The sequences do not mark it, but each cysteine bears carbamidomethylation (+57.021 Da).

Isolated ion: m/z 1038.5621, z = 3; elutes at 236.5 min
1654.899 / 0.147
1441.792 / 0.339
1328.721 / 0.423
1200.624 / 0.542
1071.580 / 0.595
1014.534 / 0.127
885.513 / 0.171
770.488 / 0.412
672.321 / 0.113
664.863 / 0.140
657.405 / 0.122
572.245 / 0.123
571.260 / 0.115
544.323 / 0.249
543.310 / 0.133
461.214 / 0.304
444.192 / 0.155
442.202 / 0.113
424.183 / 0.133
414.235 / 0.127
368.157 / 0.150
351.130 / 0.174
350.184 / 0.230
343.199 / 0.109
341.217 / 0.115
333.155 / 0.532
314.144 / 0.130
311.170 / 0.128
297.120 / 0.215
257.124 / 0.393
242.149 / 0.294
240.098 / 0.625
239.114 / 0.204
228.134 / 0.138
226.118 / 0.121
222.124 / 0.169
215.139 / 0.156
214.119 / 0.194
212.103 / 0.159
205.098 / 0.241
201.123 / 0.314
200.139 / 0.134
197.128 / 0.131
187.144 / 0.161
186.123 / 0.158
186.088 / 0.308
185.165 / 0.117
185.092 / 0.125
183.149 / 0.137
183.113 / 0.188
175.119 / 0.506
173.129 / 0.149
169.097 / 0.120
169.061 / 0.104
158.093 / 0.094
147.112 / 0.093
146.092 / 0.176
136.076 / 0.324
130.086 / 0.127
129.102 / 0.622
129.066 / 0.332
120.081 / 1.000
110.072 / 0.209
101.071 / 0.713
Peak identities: Q immonium 101.071 | F immonium 120.081 | y1-NH3 158.093 | int VT-CO 173.129 | y1 175.119 | int VT-H2O 183.113 | int GQ 186.088 | int VN-CO 186.123 | int TL-CO 187.144 | int TL-H2O 197.128 | int QV-CO 200.139 | int VT 201.123 | b2 205.098 | int VN 214.119 | int TL 215.139 | int QV 228.134 | int LQ 242.149 | int QQ 257.124 | int GQQ 314.144 | b3 333.155 | int LQV 341.217 | int TLQ 343.199 | int VTVN 414.235 | int GQQQ 442.202 | b4-NH3 444.192 | b4 461.214 | y4 544.323 | b5-H2O 571.260 | b5-NH3 572.245 | y5 657.405 | y11²⁺ 664.863 | y6 770.488 | y7 885.513 | y9 1071.580 | y10 1200.624 | y11 1328.721 | y12 1441.792 | y14 1654.899
Sequence: FGQQQQTTLQVTVNVIKEGEDLIQQLR 0.99
Mods: none
Formula: C135H225N39O45
Mass error: +4.1 ppm
Bond coverage: 13 of 26
Residues the ladder does not order: F1-G2, Q5-V13, N14-V15, G19-E20, Q24-L26

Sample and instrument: Source organism: Homo sapiens. Digestion: trypsin. The spectra were recorded with HCD fragmentation.